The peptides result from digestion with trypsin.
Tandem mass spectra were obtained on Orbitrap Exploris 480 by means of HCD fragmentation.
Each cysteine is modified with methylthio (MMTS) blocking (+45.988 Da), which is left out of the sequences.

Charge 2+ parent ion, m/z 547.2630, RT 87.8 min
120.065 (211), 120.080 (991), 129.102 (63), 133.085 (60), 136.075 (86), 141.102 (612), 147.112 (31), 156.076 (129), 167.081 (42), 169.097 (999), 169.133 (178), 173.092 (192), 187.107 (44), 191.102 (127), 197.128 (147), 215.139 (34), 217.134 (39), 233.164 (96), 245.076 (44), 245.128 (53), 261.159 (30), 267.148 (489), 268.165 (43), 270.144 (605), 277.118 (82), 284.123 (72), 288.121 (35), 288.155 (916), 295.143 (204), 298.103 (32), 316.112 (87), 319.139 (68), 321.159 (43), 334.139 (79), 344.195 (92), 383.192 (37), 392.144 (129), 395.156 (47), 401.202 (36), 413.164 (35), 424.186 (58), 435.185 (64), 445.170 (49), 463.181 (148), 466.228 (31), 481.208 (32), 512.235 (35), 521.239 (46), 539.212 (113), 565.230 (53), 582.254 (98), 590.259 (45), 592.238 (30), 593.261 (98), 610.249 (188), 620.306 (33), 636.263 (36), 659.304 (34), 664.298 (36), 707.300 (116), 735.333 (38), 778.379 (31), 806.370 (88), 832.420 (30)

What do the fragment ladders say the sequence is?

The precursor has m/z 547.2630 and charge 2+, which gives a neutral mass of 1092.511 Da.

The y series goes from the C-terminus, and its starting value is water plus a proton (19.018):
y1 120.065: +101.047 = T
y2 191.102: +71.037 = A
y3 288.155: +97.053 = P
Spacing between the final y ion and MH+: 805.36 = a stretch that the mass alone does not identify

b ladder as read from the N-terminus, with a proton (1.007) as the base:
b2 295.143: +294.136 = perhaps F + F
b3 424.186: +129.043 = E
b4 539.212: +115.026 = D
b5 610.249: +71.037 = A
b6 707.300: +97.051 = P
b7 806.370: +99.070 = V
From the last b ion up to MH+ less water: 269.14 = a stretch that the mass alone does not identify

These steps get as far as <gap 294.136>EDAPVPAT, leaving the gaps open.

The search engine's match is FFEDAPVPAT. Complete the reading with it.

294.136 Da is FF, whose residues add up to 294.137.
Calculated mass 1092.513 Da; observed 1092.511 Da.

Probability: 0.99
Fragment matches: 120.065 [y1], 191.102 [y2], 288.155 [y3], 295.143 [b2], 424.186 [b3], 539.212 [b4], 610.249 [b5], 707.300 [b6], 806.370 [b7], 173.092 [y2-H2O], 270.144 [y3-H2O], 592.238 [b5-H2O], 267.148 [a2], 582.254 [a5], 778.379 [a7], 141.102 [int. AP-CO], 169.097 [int. AP], 169.133 [int. PV-CO], 197.128 [int. PV], 245.076 [int. ED], 268.165 [int. APV], 277.118 [int. FE], 284.123 [int. DAP], 298.103 [int. EDA-H2O], 316.112 [int. EDA], 383.192 [int. DAPV], 392.144 [int. FED], 413.164 [int. EDAP], 463.181 [int. FEDA], 120.080 [immonium F]